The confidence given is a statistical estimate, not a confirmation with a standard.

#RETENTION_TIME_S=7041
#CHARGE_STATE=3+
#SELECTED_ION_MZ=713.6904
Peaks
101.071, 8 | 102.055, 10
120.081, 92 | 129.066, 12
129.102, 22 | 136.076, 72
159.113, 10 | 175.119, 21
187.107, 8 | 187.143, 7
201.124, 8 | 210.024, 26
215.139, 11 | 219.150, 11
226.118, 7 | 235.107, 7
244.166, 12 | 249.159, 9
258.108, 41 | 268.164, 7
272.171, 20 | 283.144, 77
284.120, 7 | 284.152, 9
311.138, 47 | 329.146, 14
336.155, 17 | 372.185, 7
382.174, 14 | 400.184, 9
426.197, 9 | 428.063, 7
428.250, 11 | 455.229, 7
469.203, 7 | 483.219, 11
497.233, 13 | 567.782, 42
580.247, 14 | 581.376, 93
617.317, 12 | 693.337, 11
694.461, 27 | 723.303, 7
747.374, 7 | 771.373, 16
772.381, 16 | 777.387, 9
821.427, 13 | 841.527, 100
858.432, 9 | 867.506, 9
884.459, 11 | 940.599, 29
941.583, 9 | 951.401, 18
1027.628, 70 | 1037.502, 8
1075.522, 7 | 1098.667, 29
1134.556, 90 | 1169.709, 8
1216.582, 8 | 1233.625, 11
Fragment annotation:
175.119  y1+ +R
580.247  y5+
693.337  y6+ +I
821.427  y7+ +K
1037.502  y9+ +TD
1134.556  y10+ +P
567.782  y10++
1233.625  y11+ +V
617.317  y11++
772.381  y13++ +YF
858.432  y15++ +TA
311.138  b2+ +FY
283.144  a2+
336.155  TAY internal
382.174  AYF internal
120.081  Imm-F
136.076  Imm-Y
Hits: {"FYITAYFVPTDKIC[Carbamidomethyl]STGR": "high, 99%"}
Modified residues: carbamidomethylation on C14
Elemental formula: C99H147N23O28S
Error: -0.6 ppm
Matched intensity: 41%
From protein: Uncharacterized protein (DPMN_165494, A0A9D4IUM8)
Protein positions: 129-146
Precursor neutral mass: 2138.049 Da

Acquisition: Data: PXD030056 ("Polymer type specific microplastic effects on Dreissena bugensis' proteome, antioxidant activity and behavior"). The sample comes from Dreissena rostriformis bugensis. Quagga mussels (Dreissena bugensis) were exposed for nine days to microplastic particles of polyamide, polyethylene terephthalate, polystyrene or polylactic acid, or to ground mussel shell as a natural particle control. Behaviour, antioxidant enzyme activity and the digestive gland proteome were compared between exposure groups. The peptides result from digestion with trypsin. For these measurements the instrument was Q Exactive HF-X.